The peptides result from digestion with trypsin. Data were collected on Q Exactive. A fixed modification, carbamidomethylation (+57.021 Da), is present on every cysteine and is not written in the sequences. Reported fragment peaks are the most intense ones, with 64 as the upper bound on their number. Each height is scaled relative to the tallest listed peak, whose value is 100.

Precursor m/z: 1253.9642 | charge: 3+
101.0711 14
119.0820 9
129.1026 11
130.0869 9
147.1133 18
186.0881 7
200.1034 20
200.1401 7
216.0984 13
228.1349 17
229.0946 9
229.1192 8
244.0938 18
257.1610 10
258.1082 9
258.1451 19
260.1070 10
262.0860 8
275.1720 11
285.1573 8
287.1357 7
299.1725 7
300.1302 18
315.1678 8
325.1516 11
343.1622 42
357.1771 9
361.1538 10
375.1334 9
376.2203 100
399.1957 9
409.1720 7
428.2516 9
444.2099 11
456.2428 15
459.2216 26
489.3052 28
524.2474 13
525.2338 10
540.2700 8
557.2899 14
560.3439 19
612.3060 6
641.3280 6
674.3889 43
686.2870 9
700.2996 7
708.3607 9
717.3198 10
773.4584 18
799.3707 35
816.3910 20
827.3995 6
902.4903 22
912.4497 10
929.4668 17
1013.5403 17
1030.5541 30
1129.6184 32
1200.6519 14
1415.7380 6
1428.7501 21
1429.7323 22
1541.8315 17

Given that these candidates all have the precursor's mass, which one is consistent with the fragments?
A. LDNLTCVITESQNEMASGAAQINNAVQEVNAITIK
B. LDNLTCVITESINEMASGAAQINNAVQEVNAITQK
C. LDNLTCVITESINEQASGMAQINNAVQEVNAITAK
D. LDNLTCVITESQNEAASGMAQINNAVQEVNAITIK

Select B (LDNLTCVITESINEMASGAAQINNAVQEVNAITQK). Totals of matched b and y ions: 8 for A, 20 for B, 8 for C and 8 for D.

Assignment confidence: secure, 99%
Peaks accounted for: 101.07 = Imm-Q | 129.10 = y1-18 | 130.09 = y1-17 | 147.11 = y1 | 186.09 = internal-NA | 200.10 = internal-AQ | 200.14 = internal-NL-28 | 216.10 = internal-ASG | 228.13 = internal-NL | 229.09 = internal-NN | 229.12 = b2 | 244.09 = internal-NE | 257.16 = y2-18 | 258.11 = internal-QE | 258.15 = y2-17 | 260.11 = internal-CV | 262.09 = internal-TC | 275.17 = y2 | 285.16 = internal-NAV | 287.14 = internal-ASGA | 299.17 = internal-AVQ | 300.13 = internal-NNA | 315.17 = a3 | 325.15 = b3-18 | 343.16 = b3 | 357.18 = internal-INE | 361.15 = internal-TCV | 375.13 = internal-NEM | 376.22 = y3 | 428.25 = a4 | 444.21 = internal-DNLT | 456.24 = b4 | 489.31 = y4 | 540.27 = b5-17 | 557.29 = b5 | 560.34 = y5 | 674.39 = y6 | 700.30 = b6-17 | 717.32 = b6 | 773.46 = y7 | 799.37 = b7-17 | 816.39 = b7 | 902.49 = y8 | 912.45 = b8-17 | 929.47 = b8 | 1013.54 = y9-17 | 1030.55 = y9 | 1129.62 = y10 | 1200.65 = y11 | 1428.75 = y13 | 1541.83 = y14